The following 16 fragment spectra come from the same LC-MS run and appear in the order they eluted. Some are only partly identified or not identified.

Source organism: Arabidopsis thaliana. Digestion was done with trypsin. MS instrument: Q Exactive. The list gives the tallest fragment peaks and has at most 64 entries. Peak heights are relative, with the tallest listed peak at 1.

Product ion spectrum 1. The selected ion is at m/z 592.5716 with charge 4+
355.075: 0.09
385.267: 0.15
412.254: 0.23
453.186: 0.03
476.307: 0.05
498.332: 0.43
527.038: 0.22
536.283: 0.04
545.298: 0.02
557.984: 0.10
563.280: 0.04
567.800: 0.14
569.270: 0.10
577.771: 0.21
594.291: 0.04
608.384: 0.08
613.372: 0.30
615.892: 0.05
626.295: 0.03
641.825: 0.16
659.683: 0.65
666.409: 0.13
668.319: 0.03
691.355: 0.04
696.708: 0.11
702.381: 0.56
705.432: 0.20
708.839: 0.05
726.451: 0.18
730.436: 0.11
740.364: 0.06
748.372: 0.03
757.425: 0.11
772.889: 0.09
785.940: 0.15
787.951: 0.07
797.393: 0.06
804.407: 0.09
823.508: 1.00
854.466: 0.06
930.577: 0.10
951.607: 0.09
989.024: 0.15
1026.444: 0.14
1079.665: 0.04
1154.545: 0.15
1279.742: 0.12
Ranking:
  VYKGPDHPH(cam)EAQKPLDLPIR, 65%
  VYKGPDH(cam)PHEAQKPLDLPIR, 5%
Peak annotations for the first candidate:
m/z 498.332: y(4)
m/z 613.372: y(5)
m/z 726.451: y(6)
m/z 823.508: y(7)
m/z 412.254: y(7)++
m/z 951.607: y(8)
m/z 476.307: y(8)++
m/z 1079.665: y(9)
m/z 1279.742: y(11)
m/z 785.940: y(13)++
m/z 854.466: y(14)++
m/z 989.024: y(17)++
m/z 659.683: y(17)+++
m/z 702.381: y(18)+++
m/z 527.038: y(18)++++
m/z 567.800: y(19)++++
m/z 545.298: b(5)
m/z 797.393: b(7)
m/z 708.839: b(12)++
m/z 772.889: b(13)++
m/z 748.372: int(PH(cam)EAQK)

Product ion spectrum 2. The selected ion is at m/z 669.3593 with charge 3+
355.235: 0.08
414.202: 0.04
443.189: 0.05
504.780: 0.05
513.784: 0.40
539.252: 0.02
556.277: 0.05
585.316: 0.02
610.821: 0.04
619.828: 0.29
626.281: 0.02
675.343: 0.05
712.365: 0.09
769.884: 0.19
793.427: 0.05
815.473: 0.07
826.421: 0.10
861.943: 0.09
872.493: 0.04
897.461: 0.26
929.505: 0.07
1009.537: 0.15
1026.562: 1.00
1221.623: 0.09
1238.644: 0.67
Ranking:
  VIAAM(diox)VSNVEAMIRADRK, 20%
  VIAAMVSNVEAM(diox)IRADRK, 15%
Peak annotations for the first candidate:
m/z 826.421: y(14)++
m/z 861.943: y(15)++
m/z 897.461: y(16)++
m/z 355.235: b(4)
m/z 872.493: y(7)-NH3

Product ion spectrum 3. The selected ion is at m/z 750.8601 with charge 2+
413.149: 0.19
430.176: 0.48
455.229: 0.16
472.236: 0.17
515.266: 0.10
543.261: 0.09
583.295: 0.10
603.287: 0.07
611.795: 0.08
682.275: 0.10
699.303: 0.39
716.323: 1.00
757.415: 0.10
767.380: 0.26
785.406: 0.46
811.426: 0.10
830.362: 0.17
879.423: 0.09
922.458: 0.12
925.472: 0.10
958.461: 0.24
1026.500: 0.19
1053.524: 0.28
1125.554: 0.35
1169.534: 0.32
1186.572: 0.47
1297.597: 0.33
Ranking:
  WQDIKNPGSVNQD, 99%
Peak annotations:
m/z 716.323: y(7)
m/z 830.362: y(8)
m/z 958.461: y(9)
m/z 1186.572: y(11)
m/z 430.176: b(3)
m/z 543.261: b(4)
m/z 785.406: b(6)
m/z 1026.500: b(9)
m/z 1125.554: b(10)
m/z 699.303: y(7)-NH3
m/z 1053.524: y(10)-H2O
m/z 1169.534: y(11)-NH3
m/z 1297.597: y(12)-NH3
m/z 413.149: b(3)-NH3
m/z 767.380: b(6)-H2O
m/z 922.458: b(8)-NH3
m/z 611.795: b(11)-NH3++
m/z 515.266: a(4)
m/z 455.229: int(PGSVN)

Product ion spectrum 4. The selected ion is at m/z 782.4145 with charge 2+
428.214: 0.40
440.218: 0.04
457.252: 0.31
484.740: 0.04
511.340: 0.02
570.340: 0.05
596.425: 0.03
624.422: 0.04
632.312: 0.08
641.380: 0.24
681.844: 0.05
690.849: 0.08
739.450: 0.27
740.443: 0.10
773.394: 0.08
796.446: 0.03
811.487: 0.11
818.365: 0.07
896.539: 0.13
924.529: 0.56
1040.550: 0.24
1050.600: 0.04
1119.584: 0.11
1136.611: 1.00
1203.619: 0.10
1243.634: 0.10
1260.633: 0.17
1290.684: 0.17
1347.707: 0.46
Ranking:
  RLVAAIDGQPDPGGPT, 90%
Peak annotations:
m/z 428.214: y(5)
m/z 511.340: b(5)
m/z 624.422: b(6)
m/z 739.450: b(7)
m/z 924.529: b(9)
m/z 1136.611: b(11)
m/z 1290.684: b(13)
m/z 1347.707: b(14)
m/z 1119.584: b(11)-NH3
m/z 596.425: a(6)
m/z 896.539: a(9)

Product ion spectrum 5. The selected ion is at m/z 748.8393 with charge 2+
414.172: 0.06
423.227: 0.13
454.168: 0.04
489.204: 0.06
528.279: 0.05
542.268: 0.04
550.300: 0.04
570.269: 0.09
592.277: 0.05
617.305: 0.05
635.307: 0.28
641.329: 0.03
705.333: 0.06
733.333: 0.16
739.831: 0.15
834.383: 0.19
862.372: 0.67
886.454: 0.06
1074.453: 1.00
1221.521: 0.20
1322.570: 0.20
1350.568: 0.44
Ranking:
  (fo)-NRDGVYEPDFEK, 70%
Peak annotations:
m/z 423.227: y(3)
m/z 635.307: y(5)
m/z 414.172: b(3)
m/z 570.269: b(5)
m/z 733.333: b(6)
m/z 862.372: b(7)
m/z 1074.453: b(9)
m/z 1221.521: b(10)
m/z 1350.568: b(11)
m/z 617.305: y(5)-H2O
m/z 454.168: b(4)-NH3
m/z 542.268: a(5)
m/z 705.333: a(6)
m/z 834.383: a(7)
m/z 1322.570: a(11)
m/z 739.831: precursor-H2O++
m/z 489.204: int(EPDF)

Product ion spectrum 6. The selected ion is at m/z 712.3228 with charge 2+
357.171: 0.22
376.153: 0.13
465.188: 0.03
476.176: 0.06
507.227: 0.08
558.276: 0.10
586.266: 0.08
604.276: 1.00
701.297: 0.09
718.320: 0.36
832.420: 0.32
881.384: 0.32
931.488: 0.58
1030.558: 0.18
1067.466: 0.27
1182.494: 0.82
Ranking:
  LQDWYNPGS(fo)MGK, 85%
Peak annotations:
m/z 507.227: y(5)
m/z 604.276: y(6)
m/z 718.320: y(7)
m/z 881.384: y(8)
m/z 1067.466: y(9)
m/z 1182.494: y(10)
m/z 586.266: y(6)-H2O
m/z 701.297: y(7)-NH3

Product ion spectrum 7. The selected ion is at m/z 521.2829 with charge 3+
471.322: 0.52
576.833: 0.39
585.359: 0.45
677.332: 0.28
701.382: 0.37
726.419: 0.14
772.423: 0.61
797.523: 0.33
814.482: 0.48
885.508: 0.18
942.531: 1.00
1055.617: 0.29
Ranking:
  FFDPLGLAS(fo)DPVKK, 85%
Peak annotations:
m/z 471.322: y(4)
m/z 701.382: y(6)
m/z 772.423: y(7)
m/z 885.508: y(8)
m/z 942.531: y(9)
m/z 1055.617: y(10)
m/z 576.833: y(11)++
m/z 677.332: b(6)

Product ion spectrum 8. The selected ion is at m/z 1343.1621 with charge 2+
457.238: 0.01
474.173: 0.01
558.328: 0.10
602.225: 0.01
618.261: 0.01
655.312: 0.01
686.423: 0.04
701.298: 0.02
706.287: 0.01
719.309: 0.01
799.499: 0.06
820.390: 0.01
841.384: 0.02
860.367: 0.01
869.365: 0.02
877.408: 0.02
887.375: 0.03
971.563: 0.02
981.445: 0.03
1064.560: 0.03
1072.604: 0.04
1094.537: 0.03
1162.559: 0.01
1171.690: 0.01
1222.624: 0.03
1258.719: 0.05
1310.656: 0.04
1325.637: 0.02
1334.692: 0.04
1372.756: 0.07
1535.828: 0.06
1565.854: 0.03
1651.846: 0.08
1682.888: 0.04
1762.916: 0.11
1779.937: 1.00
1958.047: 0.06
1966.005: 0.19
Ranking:
  VQNM(ox)ETWPFYNSVTGDIKPLNSK at M+1, 99%
Peak annotations:
m/z 558.328: y(5)
m/z 686.423: y(6)
m/z 799.499: y(7)
m/z 971.563: y(9)
m/z 1072.604: y(10)
m/z 1171.690: y(11)
m/z 1258.719: y(12)
m/z 1372.756: y(13)
m/z 1535.828: y(14)
m/z 1682.888: y(15)
m/z 1779.937: y(16)
m/z 1966.005: y(17)
m/z 618.261: b(5)
m/z 719.309: b(6)
m/z 1762.916: y(16)-NH3
m/z 655.312: b(6)-CH4SO
m/z 701.298: b(6)-H2O
m/z 887.375: b(7)-H2O

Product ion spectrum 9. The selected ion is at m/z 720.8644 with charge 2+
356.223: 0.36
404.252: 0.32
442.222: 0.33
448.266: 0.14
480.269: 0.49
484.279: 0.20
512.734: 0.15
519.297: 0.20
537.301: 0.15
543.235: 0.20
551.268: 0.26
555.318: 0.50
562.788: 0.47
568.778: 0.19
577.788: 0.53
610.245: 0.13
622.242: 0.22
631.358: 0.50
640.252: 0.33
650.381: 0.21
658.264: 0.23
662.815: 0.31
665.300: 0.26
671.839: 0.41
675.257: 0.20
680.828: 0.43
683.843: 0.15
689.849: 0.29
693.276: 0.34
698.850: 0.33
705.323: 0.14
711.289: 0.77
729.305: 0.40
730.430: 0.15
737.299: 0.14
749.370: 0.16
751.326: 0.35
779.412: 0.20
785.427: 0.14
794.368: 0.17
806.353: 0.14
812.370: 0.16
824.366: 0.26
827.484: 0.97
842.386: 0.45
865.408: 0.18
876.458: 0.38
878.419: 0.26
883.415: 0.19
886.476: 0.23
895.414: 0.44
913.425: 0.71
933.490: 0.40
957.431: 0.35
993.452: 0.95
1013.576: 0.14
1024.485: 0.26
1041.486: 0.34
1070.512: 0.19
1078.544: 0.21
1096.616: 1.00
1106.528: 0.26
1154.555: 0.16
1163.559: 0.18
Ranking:
  LEIQAIADDITSK and an aluminium ion in place of three protons (+23.958 Da), position not fixed by the fragments, 90%
Peak annotations:
m/z 957.431: y(9)
m/z 356.223: b(3)
m/z 484.279: b(4)
m/z 555.318: b(5)
m/z 878.419: b(8)
m/z 993.452: b(9)
m/z 1106.528: b(10)
m/z 537.301: b(5)-H2O
m/z 650.381: b(6)-H2O
m/z 1078.544: a(10)

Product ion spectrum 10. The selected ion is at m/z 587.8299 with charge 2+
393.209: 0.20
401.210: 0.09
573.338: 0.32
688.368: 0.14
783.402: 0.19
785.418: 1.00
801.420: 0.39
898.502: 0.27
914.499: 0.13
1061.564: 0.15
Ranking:
  IFLP(ox)DGLLDR, 75%
Peak annotations:
m/z 573.338: y(5)
m/z 688.368: y(6)
m/z 801.420: y(7)
m/z 401.210: y(7)++
m/z 914.499: y(8)
m/z 1061.564: y(9)
m/z 783.402: y(7)-H2O

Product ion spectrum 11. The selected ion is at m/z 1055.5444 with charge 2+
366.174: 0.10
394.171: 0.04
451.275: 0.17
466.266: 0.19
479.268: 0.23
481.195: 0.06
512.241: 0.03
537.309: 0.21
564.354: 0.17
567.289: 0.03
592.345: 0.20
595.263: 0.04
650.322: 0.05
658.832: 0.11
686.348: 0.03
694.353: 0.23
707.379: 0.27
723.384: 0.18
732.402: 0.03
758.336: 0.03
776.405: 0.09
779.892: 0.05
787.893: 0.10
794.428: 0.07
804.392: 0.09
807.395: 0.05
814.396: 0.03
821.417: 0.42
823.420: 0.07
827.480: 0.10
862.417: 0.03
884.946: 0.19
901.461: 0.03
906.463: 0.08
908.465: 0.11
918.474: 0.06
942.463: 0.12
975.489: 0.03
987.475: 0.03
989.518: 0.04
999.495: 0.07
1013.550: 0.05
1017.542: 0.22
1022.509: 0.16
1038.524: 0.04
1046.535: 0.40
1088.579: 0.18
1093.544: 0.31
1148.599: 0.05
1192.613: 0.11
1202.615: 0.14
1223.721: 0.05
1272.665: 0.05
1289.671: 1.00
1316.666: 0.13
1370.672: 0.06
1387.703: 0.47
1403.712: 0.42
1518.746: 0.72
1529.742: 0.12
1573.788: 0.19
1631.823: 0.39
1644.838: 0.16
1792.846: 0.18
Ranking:
  LLDHLDNPVANNAWAFATK, 99%
Peak annotations:
m/z 466.266: y(4)
m/z 537.309: y(5)
m/z 723.384: y(6)
m/z 794.428: y(7)
m/z 908.465: y(8)
m/z 1022.509: y(9)
m/z 1093.544: y(10)
m/z 1192.613: y(11)
m/z 1289.671: y(12)
m/z 1403.712: y(13)
m/z 1518.746: y(14)
m/z 1631.823: y(15)
m/z 884.946: y(16)++
m/z 942.463: y(17)++
m/z 479.268: b(4)
m/z 592.345: b(5)
m/z 707.379: b(6)
m/z 821.417: b(7)
m/z 918.474: b(8)
m/z 1017.542: b(9)
m/z 1088.579: b(10)
m/z 1202.615: b(11)
m/z 1316.666: b(12)
m/z 658.832: b(12)++
m/z 1387.703: b(13)
m/z 694.353: b(13)++
m/z 1573.788: b(14)
m/z 1644.838: b(15)
m/z 776.405: y(7)-H2O
m/z 804.392: b(7)-NH3
m/z 650.322: b(12)-NH3++
m/z 1370.672: b(13)-NH3
m/z 814.396: b(15)-NH3++
m/z 564.354: a(5)
m/z 1046.535: precursor-H2O++
m/z 567.289: int(PVANNA)

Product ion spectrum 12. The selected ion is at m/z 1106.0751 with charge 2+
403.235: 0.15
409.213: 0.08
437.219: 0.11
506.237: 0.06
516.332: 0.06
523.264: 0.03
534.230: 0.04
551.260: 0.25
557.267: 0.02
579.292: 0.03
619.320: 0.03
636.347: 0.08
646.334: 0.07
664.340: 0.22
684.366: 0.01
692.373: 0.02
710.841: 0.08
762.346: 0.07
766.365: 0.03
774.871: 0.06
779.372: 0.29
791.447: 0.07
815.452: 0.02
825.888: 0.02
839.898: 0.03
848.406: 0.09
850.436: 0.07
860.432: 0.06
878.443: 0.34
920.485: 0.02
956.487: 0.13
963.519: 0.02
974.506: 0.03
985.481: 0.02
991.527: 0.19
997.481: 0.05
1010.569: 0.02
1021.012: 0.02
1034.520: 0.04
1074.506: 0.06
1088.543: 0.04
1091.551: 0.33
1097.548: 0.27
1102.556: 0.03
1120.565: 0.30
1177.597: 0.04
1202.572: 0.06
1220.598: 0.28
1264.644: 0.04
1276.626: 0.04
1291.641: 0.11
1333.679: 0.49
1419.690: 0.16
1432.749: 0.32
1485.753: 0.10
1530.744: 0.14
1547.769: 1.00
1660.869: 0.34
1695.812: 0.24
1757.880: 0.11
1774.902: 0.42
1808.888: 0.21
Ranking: unidentified

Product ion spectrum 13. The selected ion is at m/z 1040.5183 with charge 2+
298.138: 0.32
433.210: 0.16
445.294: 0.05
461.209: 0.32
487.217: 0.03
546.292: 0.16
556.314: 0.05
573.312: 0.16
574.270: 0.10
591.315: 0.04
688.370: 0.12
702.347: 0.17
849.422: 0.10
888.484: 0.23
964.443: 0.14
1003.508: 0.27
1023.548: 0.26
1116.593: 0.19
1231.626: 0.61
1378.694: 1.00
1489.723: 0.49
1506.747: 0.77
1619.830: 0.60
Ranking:
  PAEYLQFDLDSLDQNLAK, 50%
  PAEYLQFDIDSLDQNLAK, 50%
Peak annotations for the first candidate:
m/z 688.370: y(6)
m/z 888.484: y(8)
m/z 1003.508: y(9)
m/z 1116.593: y(10)
m/z 1231.626: y(11)
m/z 1378.694: y(12)
m/z 1506.747: y(13)
m/z 1619.830: y(14)
m/z 298.138: b(3)
m/z 461.209: b(4)
m/z 702.347: b(6)
m/z 849.422: b(7)
m/z 964.443: b(8)
m/z 556.314: y(5)-NH3
m/z 1489.723: y(13)-NH3
m/z 433.210: a(4)

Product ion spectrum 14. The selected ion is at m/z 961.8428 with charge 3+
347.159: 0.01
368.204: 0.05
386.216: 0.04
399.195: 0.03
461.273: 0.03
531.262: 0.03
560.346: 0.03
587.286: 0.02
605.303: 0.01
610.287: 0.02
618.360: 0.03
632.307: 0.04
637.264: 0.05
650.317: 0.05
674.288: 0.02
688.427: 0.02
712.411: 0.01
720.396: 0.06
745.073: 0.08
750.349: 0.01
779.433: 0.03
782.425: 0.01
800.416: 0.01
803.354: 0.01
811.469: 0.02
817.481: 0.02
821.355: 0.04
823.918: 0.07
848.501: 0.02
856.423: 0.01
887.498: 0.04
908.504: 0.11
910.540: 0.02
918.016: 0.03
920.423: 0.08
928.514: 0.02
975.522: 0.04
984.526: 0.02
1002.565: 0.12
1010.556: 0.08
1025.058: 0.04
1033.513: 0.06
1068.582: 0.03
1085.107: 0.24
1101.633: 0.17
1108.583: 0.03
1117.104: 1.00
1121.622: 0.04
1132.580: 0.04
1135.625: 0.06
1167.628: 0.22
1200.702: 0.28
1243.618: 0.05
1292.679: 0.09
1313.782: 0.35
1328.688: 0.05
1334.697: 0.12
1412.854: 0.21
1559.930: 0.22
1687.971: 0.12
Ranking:
  NLASYTPSVDM(ox)GAFVIVVNAEKVAVSGK at M+1, 99%
Peak annotations:
m/z 461.273: y(5)
m/z 560.346: y(6)
m/z 688.427: y(7)
m/z 817.481: y(8)
m/z 1002.565: y(10)
m/z 1101.633: y(11)
m/z 1200.702: y(12)
m/z 1313.782: y(13)
m/z 1412.854: y(14)
m/z 1559.930: y(15)
m/z 1687.971: y(17)
m/z 918.016: y(18)++
m/z 975.522: y(19)++
m/z 1025.058: y(20)++
m/z 1068.582: y(21)++
m/z 1117.104: y(22)++
m/z 1167.628: y(23)++
m/z 1292.679: y(25)++
m/z 650.317: b(6)
m/z 1085.107: y(22)-CH4SO++
m/z 1108.583: y(22)-NH3++
m/z 1135.625: y(23)-CH4SO++
m/z 531.262: b(5)-H2O
m/z 632.307: b(6)-H2O

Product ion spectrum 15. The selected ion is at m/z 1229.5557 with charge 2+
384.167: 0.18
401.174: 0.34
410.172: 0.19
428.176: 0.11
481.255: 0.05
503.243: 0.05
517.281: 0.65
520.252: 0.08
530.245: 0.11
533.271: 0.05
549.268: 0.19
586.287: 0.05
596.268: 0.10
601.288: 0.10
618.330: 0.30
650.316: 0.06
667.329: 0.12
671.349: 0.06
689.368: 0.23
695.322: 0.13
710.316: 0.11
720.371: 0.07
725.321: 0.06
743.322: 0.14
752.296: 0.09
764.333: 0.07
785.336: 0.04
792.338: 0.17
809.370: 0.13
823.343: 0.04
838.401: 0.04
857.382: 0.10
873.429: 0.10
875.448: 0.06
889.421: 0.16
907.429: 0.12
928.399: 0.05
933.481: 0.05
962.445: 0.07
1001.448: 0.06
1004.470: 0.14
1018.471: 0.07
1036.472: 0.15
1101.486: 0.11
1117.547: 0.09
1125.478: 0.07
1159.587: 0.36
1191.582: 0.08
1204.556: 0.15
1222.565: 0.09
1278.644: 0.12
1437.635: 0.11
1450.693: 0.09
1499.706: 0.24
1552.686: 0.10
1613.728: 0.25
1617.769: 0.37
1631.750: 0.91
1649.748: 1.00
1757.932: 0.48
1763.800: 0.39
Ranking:
  WVDFFNPDSQSVEW(diox)ATPWSK, 40%
Peak annotations:
m/z 517.281: y(4)
m/z 618.330: y(5)
m/z 689.368: y(6)
m/z 907.429: y(7)
m/z 1036.472: y(8)
m/z 1222.565: y(10)
m/z 1552.686: y(13)
m/z 1649.748: y(14)
m/z 1763.800: y(15)
m/z 695.322: b(5)
m/z 809.370: b(6)
m/z 601.288: y(5)-NH3
m/z 671.349: y(6)-H2O
m/z 889.421: y(7)-H2O
m/z 1018.471: y(8)-H2O
m/z 1117.547: y(9)-H2O
m/z 1204.556: y(10)-H2O
m/z 1631.750: y(14)-H2O
m/z 530.245: b(4)-H2O
m/z 792.338: b(6)-NH3
m/z 667.329: a(5)
m/z 410.172: int(DFF)

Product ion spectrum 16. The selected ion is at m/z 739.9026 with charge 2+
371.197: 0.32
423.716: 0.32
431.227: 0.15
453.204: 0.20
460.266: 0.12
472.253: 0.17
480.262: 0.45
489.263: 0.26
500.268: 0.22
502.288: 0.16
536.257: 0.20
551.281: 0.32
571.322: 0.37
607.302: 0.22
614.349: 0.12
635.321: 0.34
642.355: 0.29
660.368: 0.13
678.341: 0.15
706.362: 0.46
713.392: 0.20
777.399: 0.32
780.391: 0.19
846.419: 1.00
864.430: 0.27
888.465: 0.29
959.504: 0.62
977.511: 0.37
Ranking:
  VAM(ox)IGFAASLLGEAL, 90%
Peak annotations:
m/z 502.288: y(5)
m/z 431.227: b(4)
m/z 635.321: b(6)
m/z 706.362: b(7)
m/z 777.399: b(8)
m/z 864.430: b(9)
m/z 977.511: b(10)
m/z 371.197: y(4)-H2O
m/z 571.322: b(6)-CH4SO
m/z 846.419: b(9)-H2O
m/z 959.504: b(10)-H2O